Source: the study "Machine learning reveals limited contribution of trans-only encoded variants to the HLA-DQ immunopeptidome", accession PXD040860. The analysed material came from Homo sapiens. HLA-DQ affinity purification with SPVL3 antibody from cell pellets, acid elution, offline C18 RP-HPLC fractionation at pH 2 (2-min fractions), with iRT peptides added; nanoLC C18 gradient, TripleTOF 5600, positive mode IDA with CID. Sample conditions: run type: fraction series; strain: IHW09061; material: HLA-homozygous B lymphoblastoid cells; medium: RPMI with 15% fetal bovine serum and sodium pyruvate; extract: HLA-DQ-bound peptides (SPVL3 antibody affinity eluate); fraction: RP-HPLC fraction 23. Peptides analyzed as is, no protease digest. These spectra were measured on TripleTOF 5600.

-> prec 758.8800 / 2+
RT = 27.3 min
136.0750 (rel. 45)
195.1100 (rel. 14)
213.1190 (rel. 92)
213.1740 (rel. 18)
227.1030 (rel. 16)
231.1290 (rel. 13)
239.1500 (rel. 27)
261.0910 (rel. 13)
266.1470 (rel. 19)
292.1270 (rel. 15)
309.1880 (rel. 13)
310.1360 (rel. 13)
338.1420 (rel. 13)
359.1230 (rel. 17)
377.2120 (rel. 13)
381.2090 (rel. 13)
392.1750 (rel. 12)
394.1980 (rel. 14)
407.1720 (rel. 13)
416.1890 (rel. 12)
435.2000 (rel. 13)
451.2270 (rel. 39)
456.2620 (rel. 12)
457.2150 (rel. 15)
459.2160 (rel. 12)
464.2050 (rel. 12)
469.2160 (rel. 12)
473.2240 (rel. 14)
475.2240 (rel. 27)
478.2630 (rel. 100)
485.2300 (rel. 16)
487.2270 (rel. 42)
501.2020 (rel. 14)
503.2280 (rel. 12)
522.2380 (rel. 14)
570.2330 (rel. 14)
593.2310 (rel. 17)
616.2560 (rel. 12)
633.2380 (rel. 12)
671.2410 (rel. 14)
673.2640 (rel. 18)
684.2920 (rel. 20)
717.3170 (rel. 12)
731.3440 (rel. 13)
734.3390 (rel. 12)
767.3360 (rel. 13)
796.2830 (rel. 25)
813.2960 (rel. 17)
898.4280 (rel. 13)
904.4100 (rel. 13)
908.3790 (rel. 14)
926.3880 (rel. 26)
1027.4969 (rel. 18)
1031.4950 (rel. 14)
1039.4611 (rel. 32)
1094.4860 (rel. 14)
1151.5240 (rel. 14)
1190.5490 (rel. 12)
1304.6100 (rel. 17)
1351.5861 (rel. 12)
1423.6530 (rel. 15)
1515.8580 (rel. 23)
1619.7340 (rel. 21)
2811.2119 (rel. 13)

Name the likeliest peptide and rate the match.
NEDYAGYIIPPAPP, 99%

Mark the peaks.
136.08: Y immonium
195.11: y2-H2O
213.12: y2
266.15: y3-H2O
292.13: int YAG
359.12: b3
381.21: y4
478.26: y5
593.23: b5
796.28: b7-NH3
813.30: b7
908.38: b8-H2O
926.39: b8
1039.46: b9
1304.61: b12

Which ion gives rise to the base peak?
m/z: 478.2630 | Ion: y5 | Description: the last 5 residues (PPAPP), charge 1+

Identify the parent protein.
Sorting nexin-6 (SNX6, Q9UNH7), residues 83 to 96.

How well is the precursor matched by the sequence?
Calculated m/z: 758.8696; error: +13.8 ppm.